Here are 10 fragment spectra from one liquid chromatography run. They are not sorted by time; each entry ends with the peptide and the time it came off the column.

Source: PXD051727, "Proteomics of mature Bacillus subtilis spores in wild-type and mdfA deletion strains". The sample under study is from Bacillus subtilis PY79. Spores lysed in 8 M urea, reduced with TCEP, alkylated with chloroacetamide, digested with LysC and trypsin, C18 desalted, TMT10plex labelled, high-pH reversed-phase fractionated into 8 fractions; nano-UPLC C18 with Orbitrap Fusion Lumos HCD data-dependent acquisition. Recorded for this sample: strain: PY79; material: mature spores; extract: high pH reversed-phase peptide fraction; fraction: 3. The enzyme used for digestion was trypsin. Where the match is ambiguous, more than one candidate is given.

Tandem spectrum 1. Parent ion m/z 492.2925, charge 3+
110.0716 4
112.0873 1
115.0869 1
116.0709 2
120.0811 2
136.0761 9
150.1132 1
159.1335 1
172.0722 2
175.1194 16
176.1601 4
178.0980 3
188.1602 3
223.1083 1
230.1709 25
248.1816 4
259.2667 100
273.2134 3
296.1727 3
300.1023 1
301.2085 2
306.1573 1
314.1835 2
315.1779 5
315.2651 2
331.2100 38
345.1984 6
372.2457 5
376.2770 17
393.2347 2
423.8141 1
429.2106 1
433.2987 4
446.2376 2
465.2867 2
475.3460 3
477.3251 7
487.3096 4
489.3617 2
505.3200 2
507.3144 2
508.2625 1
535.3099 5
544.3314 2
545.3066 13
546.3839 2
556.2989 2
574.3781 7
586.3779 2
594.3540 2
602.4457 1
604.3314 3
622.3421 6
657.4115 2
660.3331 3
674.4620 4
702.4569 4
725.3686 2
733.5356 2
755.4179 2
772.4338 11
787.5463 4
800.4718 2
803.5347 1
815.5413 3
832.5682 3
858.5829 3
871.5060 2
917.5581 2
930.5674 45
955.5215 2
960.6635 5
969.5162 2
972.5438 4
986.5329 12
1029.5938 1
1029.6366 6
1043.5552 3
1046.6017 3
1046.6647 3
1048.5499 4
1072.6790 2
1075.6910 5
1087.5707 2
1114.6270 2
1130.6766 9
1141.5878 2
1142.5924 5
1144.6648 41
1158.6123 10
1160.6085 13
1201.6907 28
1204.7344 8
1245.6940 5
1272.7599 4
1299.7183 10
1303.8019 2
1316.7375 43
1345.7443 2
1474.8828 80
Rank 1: [TMT6plex]-DK[TMT6plex]LDVN[Deamidated]GVR
Estimated probability: 99%
Ion assignments: 112.0873 [imm. R-NH3]; 175.1194 [y1]; 230.1709 [tag ion]; 314.1835 [y3-NH3]; 331.2100 [y3]; 345.1984 [b1]; 429.2106 [y4-NH3]; 446.2376 [y4]; 545.3066 [y5]; 586.3779 [int K[TMT6plex]LD]; 660.3331 [y6]; 674.4620 [a2]; 702.4569 [b2]; 787.5463 [a3]; 815.5413 [b3]; 930.5674 [b4]; 1029.6366 [b5]; 1130.6766 [y8]; 1144.6648 [b6]; 1201.6907 [b7]
Recorded at 39.2 min

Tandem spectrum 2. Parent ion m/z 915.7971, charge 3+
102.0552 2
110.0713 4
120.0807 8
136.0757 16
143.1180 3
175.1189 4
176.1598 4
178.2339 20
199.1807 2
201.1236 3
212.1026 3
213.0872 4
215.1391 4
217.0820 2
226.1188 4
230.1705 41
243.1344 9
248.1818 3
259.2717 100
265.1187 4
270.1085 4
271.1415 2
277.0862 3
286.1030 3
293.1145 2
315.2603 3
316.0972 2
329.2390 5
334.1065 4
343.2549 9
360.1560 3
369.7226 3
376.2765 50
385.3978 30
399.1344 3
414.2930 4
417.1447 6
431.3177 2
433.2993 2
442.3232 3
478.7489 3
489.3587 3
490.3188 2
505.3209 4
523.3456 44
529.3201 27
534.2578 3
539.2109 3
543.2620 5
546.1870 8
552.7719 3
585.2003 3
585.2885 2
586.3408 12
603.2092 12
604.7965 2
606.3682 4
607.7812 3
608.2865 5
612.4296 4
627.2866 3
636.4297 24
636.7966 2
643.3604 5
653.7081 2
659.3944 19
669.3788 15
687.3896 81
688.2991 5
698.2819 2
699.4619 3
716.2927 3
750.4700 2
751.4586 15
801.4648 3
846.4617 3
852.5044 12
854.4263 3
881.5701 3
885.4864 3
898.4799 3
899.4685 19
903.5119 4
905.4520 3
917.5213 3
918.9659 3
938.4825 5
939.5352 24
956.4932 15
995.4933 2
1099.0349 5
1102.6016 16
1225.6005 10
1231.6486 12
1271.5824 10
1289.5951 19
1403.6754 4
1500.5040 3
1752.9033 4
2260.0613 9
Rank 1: [TMT6plex]-LADGTPNGM[Oxidation]EGLLEYSTDLFK[TMT6plex]
Estimated probability: 90%
Ion assignments: 102.0552 [imm. E]; 120.0807 [imm. F]; 136.0757 [imm. Y]; 212.1026 [int PN]; 215.1391 [int LE-CO]; 217.0820 [int TD]; 230.1705 [tag ion]; 243.1344 [int LE]; 265.1187 [int EY-CO]; 277.0862 [int M[Oxidation]E]; 293.1145 [int EY]; 315.2603 [a1]; 316.0972 [int GM[Oxidation]E-H2O]; 334.1065 [int GM[Oxidation]E]; 343.2549 [b1]; 376.2765 [y1]; 414.2930 [b2]; 523.3456 [y2]; 529.3201 [b3]; 586.3408 [b4]; 636.4297 [y3]; 659.3944 [a5]; 669.3788 [b5-H2O]; 687.3896 [b5]; 751.4586 [y4]; 852.5044 [y5]; 898.4799 [b7]; 938.4825 [b8-NH3]; 939.5352 [y6]; 1102.6016 [y7]; 1231.6486 [y8]; 1271.5824 [b11-NH3]
Recorded at 99.8 min

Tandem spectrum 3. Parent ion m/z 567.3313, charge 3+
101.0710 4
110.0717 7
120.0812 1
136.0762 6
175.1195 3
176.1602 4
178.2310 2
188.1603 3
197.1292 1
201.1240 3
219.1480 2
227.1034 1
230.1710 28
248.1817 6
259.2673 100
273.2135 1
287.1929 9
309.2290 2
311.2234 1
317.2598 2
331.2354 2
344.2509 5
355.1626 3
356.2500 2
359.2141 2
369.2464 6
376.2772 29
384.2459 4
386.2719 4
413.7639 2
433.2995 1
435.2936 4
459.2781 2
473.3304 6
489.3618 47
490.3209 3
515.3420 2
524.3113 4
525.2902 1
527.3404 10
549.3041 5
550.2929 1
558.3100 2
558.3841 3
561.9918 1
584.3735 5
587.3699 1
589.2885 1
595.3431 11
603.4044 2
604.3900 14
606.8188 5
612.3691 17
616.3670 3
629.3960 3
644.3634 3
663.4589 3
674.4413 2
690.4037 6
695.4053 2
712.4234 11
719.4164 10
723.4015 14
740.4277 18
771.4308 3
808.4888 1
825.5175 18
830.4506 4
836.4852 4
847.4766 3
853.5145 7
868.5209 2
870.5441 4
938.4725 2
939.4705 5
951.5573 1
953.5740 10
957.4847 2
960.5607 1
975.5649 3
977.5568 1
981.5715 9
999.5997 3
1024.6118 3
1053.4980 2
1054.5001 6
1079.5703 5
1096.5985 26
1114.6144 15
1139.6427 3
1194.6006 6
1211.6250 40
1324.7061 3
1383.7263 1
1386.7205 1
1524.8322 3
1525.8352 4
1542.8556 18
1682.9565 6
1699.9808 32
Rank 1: [TMT6plex]-RPEQLQDN[Deamidated]LK[TMT6plex]
Estimated probability: 99%
Ion assignments: 101.0710 [imm. Q]; 230.1710 [tag ion]; 355.1626 [int PEQ]; 376.2772 [y1]; 386.2719 [b1]; 489.3618 [y2]; 584.3735 [a3]; 595.3431 [b3-NH3]; 604.3900 [y3]; 612.3691 [b3]; 719.4164 [y4]; 723.4015 [b4-NH3]; 740.4277 [b4]; 825.5175 [a5]; 830.4506 [y5-NH3]; 836.4852 [b5-NH3]; 847.4766 [y5]; 853.5145 [b5]; 953.5740 [a6]; 960.5607 [y6]; 981.5715 [b6]; 1079.5703 [b7-NH3]; 1096.5985 [b7]; 1194.6006 [b8-NH3]; 1211.6250 [b8]; 1324.7061 [b9]; 1699.9808 [prec]
Recorded at 36.8 min

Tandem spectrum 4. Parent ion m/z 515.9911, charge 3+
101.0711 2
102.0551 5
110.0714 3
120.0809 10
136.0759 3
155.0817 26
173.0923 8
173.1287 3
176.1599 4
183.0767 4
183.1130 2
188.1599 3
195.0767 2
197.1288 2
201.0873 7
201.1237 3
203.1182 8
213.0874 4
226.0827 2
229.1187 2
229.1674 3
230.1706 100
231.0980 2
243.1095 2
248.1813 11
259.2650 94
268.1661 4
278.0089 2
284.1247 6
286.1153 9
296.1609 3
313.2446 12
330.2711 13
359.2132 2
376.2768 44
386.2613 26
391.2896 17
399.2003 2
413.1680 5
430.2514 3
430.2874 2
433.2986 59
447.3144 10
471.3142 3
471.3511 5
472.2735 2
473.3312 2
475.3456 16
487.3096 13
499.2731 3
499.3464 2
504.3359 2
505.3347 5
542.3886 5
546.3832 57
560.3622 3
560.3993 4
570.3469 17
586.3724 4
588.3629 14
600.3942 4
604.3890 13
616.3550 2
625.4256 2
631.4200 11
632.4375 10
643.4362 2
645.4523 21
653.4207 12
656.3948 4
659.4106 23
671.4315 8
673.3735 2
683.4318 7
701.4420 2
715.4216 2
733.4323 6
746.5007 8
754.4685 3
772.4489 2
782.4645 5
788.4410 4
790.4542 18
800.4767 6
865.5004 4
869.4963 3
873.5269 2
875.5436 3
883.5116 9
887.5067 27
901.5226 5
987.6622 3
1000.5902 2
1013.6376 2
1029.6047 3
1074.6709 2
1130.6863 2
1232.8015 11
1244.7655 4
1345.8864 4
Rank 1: EAIK[TMT6plex]ETVIGK[TMT6plex]
Estimated probability: 99%
Ion assignments: 102.0551 [a1]; 173.0923 [a2]; 183.0767 [b2-H2O]; 201.0873 [b2]; 230.1706 [tag ion]; 296.1609 [b3-H2O]; 376.2768 [y1]; 433.2986 [y2]; 542.3886 [int AIK[TMT6plex]]; 546.3832 [y3]; 600.3942 [int IK[TMT6plex]E]; 643.4362 [a4]; 645.4523 [y4]; 653.4207 [b4-H2O]; 671.4315 [b4]; 701.4420 [int IK[TMT6plex]ET]; 746.5007 [y5]; 782.4645 [b5-H2O]; 800.4767 [b5]; 873.5269 [a6]; 875.5436 [y6]; 883.5116 [b6-H2O]; 901.5226 [b6]; 1000.5902 [b7]; 1232.8015 [y7]; 1345.8864 [y8]
Recorded at 43.1 min

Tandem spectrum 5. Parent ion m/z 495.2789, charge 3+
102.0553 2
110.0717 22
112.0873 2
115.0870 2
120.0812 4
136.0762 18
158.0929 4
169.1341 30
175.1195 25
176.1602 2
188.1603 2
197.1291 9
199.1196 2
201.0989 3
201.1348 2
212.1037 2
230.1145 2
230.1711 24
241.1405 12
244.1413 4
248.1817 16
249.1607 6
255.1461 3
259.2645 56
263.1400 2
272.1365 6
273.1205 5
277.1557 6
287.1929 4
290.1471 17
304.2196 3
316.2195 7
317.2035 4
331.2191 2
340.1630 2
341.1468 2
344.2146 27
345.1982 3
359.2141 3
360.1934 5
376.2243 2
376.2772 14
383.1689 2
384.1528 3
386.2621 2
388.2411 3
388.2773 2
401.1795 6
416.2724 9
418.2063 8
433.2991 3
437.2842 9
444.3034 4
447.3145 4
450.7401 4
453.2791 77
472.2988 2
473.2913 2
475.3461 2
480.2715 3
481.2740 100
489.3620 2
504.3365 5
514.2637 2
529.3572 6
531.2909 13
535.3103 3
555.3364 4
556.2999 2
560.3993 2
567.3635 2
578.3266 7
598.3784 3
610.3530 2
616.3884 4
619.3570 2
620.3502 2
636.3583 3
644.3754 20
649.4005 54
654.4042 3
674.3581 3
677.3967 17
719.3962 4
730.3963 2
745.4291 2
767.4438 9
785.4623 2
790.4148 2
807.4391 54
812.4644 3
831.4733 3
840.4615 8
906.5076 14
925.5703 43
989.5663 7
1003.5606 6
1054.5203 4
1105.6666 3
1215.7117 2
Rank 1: [TMT6plex]-GGHPVYLIQN[Deamidated]R
Estimated probability: 99%
Ion assignments: 110.0717 [imm. H]; 112.0873 [imm. R-NH3]; 136.0762 [imm. Y]; 158.0929 [y1-NH3]; 169.1341 [int PV-CO]; 175.1195 [y1]; 197.1291 [int PV]; 230.1711 [tag ion]; 241.1405 [b3 2+]; 249.1607 [int YL-CO]; 263.1400 [int VY]; 272.1365 [y2-H2O]; 273.1205 [y2-NH3]; 277.1557 [int YL]; 287.1929 [b1]; 290.1471 [y2]; 316.2195 [a2]; 344.2146 [b2]; 360.1934 [int PVY]; 376.2243 [int VYL]; 401.1795 [y3-NH3]; 418.2063 [y3]; 453.2791 [a3]; 481.2740 [b3]; 514.2637 [y4-NH3]; 531.2909 [y4]; 578.3266 [b4]; 644.3754 [y5]; 649.4005 [a5]; 677.3967 [b5]; 790.4148 [y6-NH3]; 807.4391 [y6]; 812.4644 [a6]; 840.4615 [b6]; 906.5076 [y7]; 1003.5606 [y8]
Recorded at 36.9 min

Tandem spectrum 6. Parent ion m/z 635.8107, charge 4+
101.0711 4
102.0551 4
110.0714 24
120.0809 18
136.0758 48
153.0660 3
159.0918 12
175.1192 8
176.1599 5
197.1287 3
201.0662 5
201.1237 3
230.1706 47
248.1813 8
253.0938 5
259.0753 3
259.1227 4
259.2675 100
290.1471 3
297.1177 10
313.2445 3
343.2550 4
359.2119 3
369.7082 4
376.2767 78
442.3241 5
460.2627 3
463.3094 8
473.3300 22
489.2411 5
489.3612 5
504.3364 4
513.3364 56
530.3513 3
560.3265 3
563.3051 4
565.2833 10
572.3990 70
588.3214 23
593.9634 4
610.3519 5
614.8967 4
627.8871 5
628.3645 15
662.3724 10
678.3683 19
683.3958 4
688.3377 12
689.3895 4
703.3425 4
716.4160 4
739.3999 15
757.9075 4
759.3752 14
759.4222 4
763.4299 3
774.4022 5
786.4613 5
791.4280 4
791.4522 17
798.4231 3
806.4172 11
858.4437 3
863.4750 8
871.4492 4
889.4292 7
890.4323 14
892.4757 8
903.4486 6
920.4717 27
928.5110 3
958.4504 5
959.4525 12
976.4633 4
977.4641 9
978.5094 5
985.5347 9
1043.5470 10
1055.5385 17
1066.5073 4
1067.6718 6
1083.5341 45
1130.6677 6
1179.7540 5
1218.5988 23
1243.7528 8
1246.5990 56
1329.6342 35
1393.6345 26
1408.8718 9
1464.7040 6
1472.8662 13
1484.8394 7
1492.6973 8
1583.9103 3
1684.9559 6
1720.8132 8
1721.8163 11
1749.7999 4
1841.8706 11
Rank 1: [TMT6plex]-RFEEEYYM[Oxidation]YLDQN[Deamidated]HK[TMT6plex]
Estimated probability: 99%
Ion assignments: 101.0711 [imm. Q]; 102.0551 [imm. E]; 110.0714 [imm. H]; 120.0809 [imm. F]; 136.0758 [imm. Y]; 230.1706 [tag ion]; 376.2767 [y1]; 513.3364 [y2]; 610.3519 [y3-H2O]; 628.3645 [y3]; 739.3999 [y4-NH3]; 763.4299 [a4]; 774.4022 [b4-NH3]; 791.4280 [b4]; 871.4492 [y5]; 892.4757 [a5]; 903.4486 [b5-NH3]; 920.4717 [b5]; 1055.5385 [a6]; 1066.5073 [b6-NH3]; 1083.5341 [b6]; 1218.5988 [a7]; 1246.5990 [b7]; 1329.6342 [b8-CH4SO]; 1393.6345 [b8]; 1492.6973 [b9-CH4SO]; 1720.8132 [b11-CH4SO]; 1721.8163 [b11-CH4SO isotope]; 1749.7999 [y11]
Recorded at 72.3 min

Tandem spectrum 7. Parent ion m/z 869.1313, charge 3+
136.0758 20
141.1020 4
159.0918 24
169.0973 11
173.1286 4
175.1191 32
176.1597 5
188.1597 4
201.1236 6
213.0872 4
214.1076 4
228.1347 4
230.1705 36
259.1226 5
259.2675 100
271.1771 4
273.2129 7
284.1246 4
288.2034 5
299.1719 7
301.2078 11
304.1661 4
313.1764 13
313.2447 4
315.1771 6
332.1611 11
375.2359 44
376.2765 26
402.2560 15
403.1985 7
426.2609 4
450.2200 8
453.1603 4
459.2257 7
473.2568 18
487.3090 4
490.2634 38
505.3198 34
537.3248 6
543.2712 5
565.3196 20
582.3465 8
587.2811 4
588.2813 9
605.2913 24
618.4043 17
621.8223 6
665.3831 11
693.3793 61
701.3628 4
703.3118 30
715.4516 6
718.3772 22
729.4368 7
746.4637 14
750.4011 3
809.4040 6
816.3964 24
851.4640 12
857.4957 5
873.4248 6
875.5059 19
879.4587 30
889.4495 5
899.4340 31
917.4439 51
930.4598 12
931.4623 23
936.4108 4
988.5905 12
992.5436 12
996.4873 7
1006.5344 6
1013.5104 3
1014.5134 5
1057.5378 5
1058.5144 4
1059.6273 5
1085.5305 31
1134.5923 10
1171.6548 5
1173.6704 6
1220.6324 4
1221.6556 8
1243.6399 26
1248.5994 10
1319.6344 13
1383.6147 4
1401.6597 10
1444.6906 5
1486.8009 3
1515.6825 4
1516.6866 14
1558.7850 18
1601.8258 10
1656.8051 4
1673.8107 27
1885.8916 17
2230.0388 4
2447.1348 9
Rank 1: [TMT6plex]-GAN[Deamidated]DDITPAYALNALEQIEK[TMT6plex]
Estimated probability: 95%
Ion assignments: 136.0758 [imm. Y]; 230.1705 [tag ion]; 299.1719 [int ALN]; 332.1611 [int PAY]; 376.2765 [y1]; 403.1985 [int PAYA]; 473.2568 [b3]; 487.3090 [y2-H2O]; 505.3198 [y2]; 588.2813 [b4]; 618.4043 [y3]; 703.3118 [b5]; 729.4368 [y4-NH3]; 746.4637 [y4]; 816.3964 [b6]; 857.4957 [y5-H2O]; 875.5059 [y5]; 889.4495 [a7]; 899.4340 [b7-H2O]; 917.4439 [b7]; 988.5905 [y6]; 996.4873 [b8-H2O]; 1057.5378 [a9]; 1059.6273 [y7]; 1085.5305 [b9]; 1173.6704 [y8]; 1248.5994 [b10]; 1319.6344 [b11]
Recorded at 101.3 min

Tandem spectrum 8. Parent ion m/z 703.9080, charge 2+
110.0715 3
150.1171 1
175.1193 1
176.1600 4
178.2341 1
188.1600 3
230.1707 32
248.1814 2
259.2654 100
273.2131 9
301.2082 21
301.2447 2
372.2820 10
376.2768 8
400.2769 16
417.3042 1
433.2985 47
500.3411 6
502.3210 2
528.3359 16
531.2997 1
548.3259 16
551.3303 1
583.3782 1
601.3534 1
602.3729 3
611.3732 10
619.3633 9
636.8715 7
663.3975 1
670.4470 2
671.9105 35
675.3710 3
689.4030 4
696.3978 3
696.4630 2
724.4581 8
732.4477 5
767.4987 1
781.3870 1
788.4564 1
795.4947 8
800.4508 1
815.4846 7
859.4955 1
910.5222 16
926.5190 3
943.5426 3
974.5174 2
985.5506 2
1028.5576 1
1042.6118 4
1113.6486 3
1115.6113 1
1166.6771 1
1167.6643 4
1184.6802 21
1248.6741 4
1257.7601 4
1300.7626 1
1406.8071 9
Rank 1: [TMT6plex]-AVQM[Oxidation]LAN[Deamidated]GK[TMT6plex]
Estimated probability: 99%
Ion assignments: 230.1707 [tag ion]; 273.2131 [a1]; 301.2082 [b1]; 372.2820 [a2]; 376.2768 [y1]; 400.2769 [b2]; 433.2985 [y2]; 500.3411 [a3]; 528.3359 [b3]; 531.2997 [y3-NH3]; 548.3259 [y3]; 601.3534 [y4-H2O]; 611.3732 [b4-CH4SO]; 619.3633 [y4]; 671.9105 [prec-CH4SO 2+]; 675.3710 [b4]; 724.4581 [b5-CH4SO]; 732.4477 [y5]; 788.4564 [b5]; 795.4947 [b6-CH4SO]; 815.4846 [y6-CH4SO]; 859.4955 [b6]; 910.5222 [b7-CH4SO]; 943.5426 [y7-CH4SO]; 974.5174 [b7]; 1042.6118 [y8-CH4SO]; 1406.8071 [prec]
Recorded at 35.7 min

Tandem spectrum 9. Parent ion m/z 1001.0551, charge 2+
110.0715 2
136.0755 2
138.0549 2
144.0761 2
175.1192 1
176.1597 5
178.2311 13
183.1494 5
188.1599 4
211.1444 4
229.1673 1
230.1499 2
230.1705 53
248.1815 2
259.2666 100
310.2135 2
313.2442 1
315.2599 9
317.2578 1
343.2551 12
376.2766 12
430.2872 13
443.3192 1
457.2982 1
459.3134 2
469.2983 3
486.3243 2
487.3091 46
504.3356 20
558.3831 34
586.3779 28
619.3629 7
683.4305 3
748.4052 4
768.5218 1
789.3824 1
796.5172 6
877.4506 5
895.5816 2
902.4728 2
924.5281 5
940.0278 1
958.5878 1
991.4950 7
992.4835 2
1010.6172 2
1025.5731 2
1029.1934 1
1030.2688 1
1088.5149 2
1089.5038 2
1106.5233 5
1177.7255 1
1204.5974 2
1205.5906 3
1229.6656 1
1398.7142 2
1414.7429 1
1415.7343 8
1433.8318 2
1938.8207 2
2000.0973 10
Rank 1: [TMT6plex]-ISGVPIVN[Deamidated]NEEDQK[TMT6plex]
Estimated probability: 95%
Ion assignments: 183.1494 [int PI-CO]; 211.1444 [int PI]; 230.1705 [tag ion]; 310.2135 [int VPI]; 315.2599 [a1]; 343.2551 [b1]; 376.2766 [y1]; 430.2872 [b2]; 459.3134 [a3]; 469.2983 [b3-H2O]; 486.3243 [y2-H2O]; 487.3091 [b3]; 504.3356 [y2]; 558.3831 [a4]; 586.3779 [b4]; 619.3629 [y3]; 683.4305 [b5]; 748.4052 [y4]; 768.5218 [a6]; 796.5172 [b6]; 877.4506 [y5]; 895.5816 [b7]; 991.4950 [y6]; 1010.6172 [b8]; 1088.5149 [y7-H2O]; 1106.5233 [y7]; 1205.5906 [y8]; 1415.7343 [y10]
Recorded at 61.9 min

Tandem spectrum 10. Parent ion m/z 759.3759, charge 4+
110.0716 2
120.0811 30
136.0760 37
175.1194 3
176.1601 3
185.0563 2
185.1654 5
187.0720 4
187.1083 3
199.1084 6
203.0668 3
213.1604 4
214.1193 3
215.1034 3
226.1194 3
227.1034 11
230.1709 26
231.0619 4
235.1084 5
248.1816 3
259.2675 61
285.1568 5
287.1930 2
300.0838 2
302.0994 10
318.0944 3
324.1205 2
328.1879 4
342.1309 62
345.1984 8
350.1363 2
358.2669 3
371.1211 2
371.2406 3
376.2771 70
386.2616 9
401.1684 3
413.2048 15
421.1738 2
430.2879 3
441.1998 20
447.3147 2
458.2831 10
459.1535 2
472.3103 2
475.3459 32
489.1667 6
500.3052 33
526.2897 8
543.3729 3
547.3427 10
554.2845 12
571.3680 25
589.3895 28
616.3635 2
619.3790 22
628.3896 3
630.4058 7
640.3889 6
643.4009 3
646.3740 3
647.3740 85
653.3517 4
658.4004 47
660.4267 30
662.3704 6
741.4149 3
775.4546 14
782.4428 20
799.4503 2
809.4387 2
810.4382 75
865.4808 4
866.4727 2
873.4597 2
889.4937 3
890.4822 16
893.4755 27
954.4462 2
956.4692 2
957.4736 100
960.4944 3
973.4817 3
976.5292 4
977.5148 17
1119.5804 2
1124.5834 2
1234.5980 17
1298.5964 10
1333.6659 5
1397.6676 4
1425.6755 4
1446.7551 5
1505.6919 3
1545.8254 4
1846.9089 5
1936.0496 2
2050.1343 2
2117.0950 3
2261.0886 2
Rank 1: [TMT6plex]-GVNFYM[Oxidation]PEDVLVADDFSN[Deamidated]DANVK[TMT6plex]
Estimated probability: 99%
Ion assignments: 120.0811 [imm. F]; 136.0760 [imm. Y]; 185.0563 [int SN[Deamidated]-H2O]; 185.1654 [int VL-CO]; 187.0720 [int AD]; 187.1083 [int DV-CO]; 199.1084 [int PE-CO]; 203.0668 [int SN[Deamidated]]; 213.1604 [int VL]; 214.1193 [int VN]; 215.1034 [int DV]; 227.1034 [int PE]; 230.1709 [tag ion]; 231.0619 [int DD]; 235.1084 [int FS]; 285.1568 [int ANV]; 287.1930 [b1]; 300.0838 [int SN[Deamidated]D-H2O]; 302.0994 [int ADD]; 318.0944 [int SN[Deamidated]D]; 324.1205 [int PED-H2O]; 328.1879 [int DVL]; 342.1309 [int PED]; 350.1363 [int DFS]; 358.2669 [a2]; 376.2771 [y1]; 386.2616 [b2]; 401.1684 [int VADD]; 441.1998 [int PEDV]; 472.3103 [a3]; 475.3459 [y2]; 489.1667 [int M[Oxidation]PED]; 500.3052 [b3]; 554.2845 [y8-NH3 2+]; 589.3895 [y3]; 619.3790 [a4]; 643.4009 [y4-NH3]; 647.3740 [b4]; 653.3517 [int PEDVLV]; 660.4267 [y4]; 775.4546 [y5]; 782.4428 [a5]; 810.4382 [b5]; 873.4597 [y6-NH3]; 890.4822 [y6]; 893.4755 [b6-CH4SO]; 957.4736 [b6]; 960.4944 [y7-NH3]; 977.5148 [y7]; 1124.5834 [y8]; 1234.5980 [b9-CH4SO]; 1298.5964 [b9]; 1333.6659 [b10-CH4SO]; 1397.6676 [b10]; 1425.6755 [y11]; 1446.7551 [b11-CH4SO]; 1545.8254 [b12-CH4SO]; 1846.9089 [b15-CH4SO]
Recorded at 94.8 min